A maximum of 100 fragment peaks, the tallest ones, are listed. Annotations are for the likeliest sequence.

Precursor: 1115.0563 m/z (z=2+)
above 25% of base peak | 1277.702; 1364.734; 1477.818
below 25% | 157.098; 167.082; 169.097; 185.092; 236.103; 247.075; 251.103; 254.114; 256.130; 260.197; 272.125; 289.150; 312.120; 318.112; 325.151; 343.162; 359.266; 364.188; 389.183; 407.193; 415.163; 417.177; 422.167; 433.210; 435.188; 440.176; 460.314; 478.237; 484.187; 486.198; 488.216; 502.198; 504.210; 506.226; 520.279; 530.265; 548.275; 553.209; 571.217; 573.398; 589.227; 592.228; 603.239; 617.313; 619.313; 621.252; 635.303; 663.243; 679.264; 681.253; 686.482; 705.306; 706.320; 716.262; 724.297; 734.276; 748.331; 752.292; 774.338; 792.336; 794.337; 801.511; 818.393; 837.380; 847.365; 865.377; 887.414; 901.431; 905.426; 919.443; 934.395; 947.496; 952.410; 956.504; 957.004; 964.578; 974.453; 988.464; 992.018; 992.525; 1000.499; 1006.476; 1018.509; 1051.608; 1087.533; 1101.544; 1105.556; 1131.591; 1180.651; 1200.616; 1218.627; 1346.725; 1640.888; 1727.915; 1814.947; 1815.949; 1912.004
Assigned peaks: 260.197 = y2 +IK, 359.266 = y3 +V, 460.314 = y4 +T, 573.398 = y5 +L, 686.482 = y6 +L, 801.511 = y7 +D, 964.578 = y8 +Y, 1051.608 = y9 +S, 1180.651 = y10 +E, 1277.702 = y11 +P, 1364.734 = y12 +S, 1477.818 = y13 +I, 1640.888 = y14 +Y, 1727.915 = y15 +S, 1814.947 = y16 +S, 1912.004 = y17 +P, 956.504 = y17^2, 992.018 = y18^2 +A, 247.075 = b2 +MD, 318.112 = b3 +A, 415.163 = b4 +P, 502.198 = b5 +S, 589.227 = b6 +S, 752.292 = b7 +Y, 865.377 = b8 +I, 952.410 = b9 +S, 1346.725 = y12-H2O, 947.496 = y17-H2O^2, 484.187 = b5-H2O, 571.217 = b6-H2O, 847.365 = b8-H2O, 934.395 = b9-H2O, 724.297 = a7, 837.380 = a8, 157.098 = int PS-CO, 167.082 = int PS-H2O, 169.097 = int AP, 185.092 = int PS, 251.103 = int SY, 254.114 = int PSS-H2O, 256.130 = int APS, 272.125 = int PSS, 343.162 = int APSS, 364.188 = int SYI, 435.188 = int PSSY, 548.275 = int PSSYI, 592.228 = int PESYD, 635.303 = int PSSYIS, 705.306 = int PESYDL, 957.004 = y17^2 M+1, 992.525 = y18^2 M+1, 1815.949 = y16 M+1
Match: MDAPSSYISPESYDLLTVIK (prob. 0.99)
PTMs: none; Monoisotopic mass: 2228.0923 Da; Explained intensity: 71%; Bond coverage: 17 of 19; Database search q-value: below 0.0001; Protein's organism: Photorhabdus laumondii; Measured neutral mass: 2228.098 Da; Stretches of unproven order: M1-D2, I19-K20

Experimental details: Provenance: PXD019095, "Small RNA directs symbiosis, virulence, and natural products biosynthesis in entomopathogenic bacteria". The sample originates from Photorhabdus laumondii. Enzymatic digestion was performed using trypsin. Mass spectrometer used: Q Exactive.